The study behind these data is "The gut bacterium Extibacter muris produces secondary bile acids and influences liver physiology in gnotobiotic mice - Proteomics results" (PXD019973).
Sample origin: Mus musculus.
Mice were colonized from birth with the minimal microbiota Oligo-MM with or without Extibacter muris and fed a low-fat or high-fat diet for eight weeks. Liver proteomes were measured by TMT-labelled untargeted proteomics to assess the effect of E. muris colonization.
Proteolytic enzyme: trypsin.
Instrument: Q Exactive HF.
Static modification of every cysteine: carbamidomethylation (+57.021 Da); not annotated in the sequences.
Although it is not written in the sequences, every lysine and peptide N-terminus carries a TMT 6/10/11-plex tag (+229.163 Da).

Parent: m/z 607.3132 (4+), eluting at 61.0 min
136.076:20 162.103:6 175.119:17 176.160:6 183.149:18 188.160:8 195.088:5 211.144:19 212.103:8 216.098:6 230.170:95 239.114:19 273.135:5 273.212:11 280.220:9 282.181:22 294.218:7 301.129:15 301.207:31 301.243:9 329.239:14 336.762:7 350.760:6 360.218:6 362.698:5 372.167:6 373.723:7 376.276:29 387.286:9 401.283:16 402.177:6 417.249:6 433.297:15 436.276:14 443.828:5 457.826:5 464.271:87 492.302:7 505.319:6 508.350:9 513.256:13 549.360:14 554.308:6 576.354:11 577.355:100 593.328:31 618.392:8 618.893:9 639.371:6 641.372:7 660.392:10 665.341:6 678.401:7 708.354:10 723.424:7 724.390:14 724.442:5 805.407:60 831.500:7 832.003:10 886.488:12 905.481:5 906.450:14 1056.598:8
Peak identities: 376.276 y1 +K; 433.297 y2 +G; 593.328 y3 +C; 708.354 y4 +D; 805.407 y5 +P; 906.450 y6 +T; 301.207 b1 +A; 464.271 b2 +Y; 577.355 b3 +L; 724.390 b4 +M(ox); 513.256 y7-H2O^2; 660.392 b4-CH4SO; 273.212 a1; 436.276 a2; 549.360 a3; 183.149 int(PL-CO); 211.144 int(PL); 216.098 int(SQ); 239.114 int(HT); 273.135 int(YH-CO); 282.181 int(PLA); 301.129 int(YH); 372.167 int(AYH); 402.177 int(YHT); 136.076 imm Y; 230.170 cleaved tag
Matches:
  AYLM(ox)SQPLAYHTPDCGK (confidence 99%)
Modifications: oxidation on M4; Formula: C102[13C]8H170N24[15N]2O31S2; Mass error: +2.5 ppm; Backbone bonds with an ion: 10 of 16; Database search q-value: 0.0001; Organism: Mus musculus; Measured neutral mass: 2425.224 Da; Order taken from the database: S5-H11